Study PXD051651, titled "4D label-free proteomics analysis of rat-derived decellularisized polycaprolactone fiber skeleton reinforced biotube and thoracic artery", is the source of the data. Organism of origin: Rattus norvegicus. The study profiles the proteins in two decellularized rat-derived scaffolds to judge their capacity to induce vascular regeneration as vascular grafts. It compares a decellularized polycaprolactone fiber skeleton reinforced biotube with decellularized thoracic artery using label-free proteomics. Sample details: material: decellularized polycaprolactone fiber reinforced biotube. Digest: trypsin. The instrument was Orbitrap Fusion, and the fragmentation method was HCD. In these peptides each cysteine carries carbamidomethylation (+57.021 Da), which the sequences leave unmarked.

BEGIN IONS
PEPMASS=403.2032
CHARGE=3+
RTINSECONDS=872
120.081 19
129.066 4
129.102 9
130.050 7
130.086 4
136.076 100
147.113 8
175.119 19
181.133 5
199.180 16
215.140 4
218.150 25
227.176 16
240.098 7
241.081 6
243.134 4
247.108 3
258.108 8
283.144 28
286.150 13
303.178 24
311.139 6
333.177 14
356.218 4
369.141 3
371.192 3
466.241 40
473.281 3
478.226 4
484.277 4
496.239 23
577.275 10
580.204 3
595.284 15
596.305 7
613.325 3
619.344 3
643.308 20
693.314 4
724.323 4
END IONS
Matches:
  ILEQEEYQR (secure)
PTMs: none
Calculated mass: 1206.5881 Da
Precursor mass error: -0.2 ppm
Matched intensity: 59%
Measured neutral mass: 1206.588 Da
Termini: one end was not made by the enzyme
Order taken from the database: none
Peak labels: 136.076 = Imm-Y, 175.119 = y1, 199.180 = a2, 215.140 = int(LE-CO), 227.176 = b2, 240.098 = int(EQ-H2O), 243.134 = int(LE), 258.108 = int(EQ), 286.150 = y2-NH3, 303.178 = y2, 356.218 = b3, 371.192 = int(LEQ), 466.241 = y3, 484.277 = b4, 577.275 = y4-H2O, 595.284 = y4, 613.325 = b5, 724.323 = y5